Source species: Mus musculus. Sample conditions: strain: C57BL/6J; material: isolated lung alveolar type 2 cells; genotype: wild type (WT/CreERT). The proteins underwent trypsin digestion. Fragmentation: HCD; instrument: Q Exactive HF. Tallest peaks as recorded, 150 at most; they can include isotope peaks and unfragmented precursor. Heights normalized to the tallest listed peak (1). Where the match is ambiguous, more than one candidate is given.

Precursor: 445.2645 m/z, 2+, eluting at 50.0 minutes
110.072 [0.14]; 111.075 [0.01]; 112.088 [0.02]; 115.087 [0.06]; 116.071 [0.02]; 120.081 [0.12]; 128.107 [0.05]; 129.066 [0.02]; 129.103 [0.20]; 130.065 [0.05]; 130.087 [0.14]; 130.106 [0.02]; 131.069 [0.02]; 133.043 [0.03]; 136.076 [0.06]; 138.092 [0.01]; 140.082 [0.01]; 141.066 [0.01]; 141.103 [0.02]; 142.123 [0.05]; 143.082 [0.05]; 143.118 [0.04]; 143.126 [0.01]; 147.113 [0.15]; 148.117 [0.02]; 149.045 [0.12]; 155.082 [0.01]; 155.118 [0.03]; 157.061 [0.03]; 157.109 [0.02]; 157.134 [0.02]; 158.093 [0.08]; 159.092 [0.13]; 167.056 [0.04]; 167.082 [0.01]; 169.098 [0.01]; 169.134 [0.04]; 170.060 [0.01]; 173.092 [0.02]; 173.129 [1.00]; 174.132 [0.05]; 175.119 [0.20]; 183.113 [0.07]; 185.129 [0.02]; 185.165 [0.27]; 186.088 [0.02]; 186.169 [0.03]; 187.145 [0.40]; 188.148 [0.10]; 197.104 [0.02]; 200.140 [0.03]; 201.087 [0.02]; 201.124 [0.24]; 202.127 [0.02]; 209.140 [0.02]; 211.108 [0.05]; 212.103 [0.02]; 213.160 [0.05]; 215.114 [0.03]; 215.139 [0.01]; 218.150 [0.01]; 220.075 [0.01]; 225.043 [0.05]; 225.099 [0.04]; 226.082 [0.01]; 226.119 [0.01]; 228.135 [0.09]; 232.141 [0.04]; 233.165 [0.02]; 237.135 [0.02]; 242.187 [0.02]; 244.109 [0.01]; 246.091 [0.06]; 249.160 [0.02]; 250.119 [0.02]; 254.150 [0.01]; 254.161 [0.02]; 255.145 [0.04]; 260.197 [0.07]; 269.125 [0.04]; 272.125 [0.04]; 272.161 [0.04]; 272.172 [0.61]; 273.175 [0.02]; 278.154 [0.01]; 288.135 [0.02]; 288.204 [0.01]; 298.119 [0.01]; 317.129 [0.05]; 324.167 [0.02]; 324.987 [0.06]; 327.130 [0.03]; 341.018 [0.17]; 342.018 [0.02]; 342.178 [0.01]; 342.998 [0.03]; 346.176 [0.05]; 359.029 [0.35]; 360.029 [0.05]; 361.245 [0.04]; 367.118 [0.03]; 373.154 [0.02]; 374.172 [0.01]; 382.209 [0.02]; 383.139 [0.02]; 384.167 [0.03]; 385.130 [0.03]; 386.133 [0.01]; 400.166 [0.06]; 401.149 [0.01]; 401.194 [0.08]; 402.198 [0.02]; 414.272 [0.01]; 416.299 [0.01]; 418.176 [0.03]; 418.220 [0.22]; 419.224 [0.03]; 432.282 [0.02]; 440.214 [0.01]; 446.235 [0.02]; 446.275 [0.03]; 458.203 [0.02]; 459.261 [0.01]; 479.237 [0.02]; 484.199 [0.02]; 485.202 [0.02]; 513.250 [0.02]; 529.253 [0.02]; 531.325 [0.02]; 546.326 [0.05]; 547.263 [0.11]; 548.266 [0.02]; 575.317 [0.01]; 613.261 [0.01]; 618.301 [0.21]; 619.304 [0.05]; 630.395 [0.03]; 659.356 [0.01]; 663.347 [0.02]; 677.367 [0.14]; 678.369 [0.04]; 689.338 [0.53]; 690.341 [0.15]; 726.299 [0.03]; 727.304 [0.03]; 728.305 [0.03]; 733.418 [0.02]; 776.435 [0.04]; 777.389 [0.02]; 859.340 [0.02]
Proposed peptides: {"LVMNATLK": "fairly confident"}
Modifications: none; Formula: C39H72N10O11S; Theoretical neutral mass: 888.5103 Da; Precursor error: +4.7 ppm; Matched intensity: 14%; Cleavages seen: 7 of 7; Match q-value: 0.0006; Protein: Endosome/lysosome-associated apoptosis and autophagy regulator 1 (Elapor1, A2AFS3); Position in protein: 940-947; Neutral mass: 888.514 Da; Residues whose order the peaks leave open: none
Peaks accounted for: y1-H2O = 129.10 | y1-NH3 = 130.09 | y1-H2O isotope = 130.11 | y1 = 147.11 | y1 isotope = 148.12 | a2 = 185.17 | a2 isotope = 186.17 | b2 = 213.16 | y2-H2O = 242.19 | y2 = 260.20 | y3 = 361.25 | y4-H2O = 414.27 | y4 = 432.28 | y5 = 546.33 | y6-H2O = 659.36 | y6 = 677.37 | y6 isotope = 678.37 | y7 = 776.44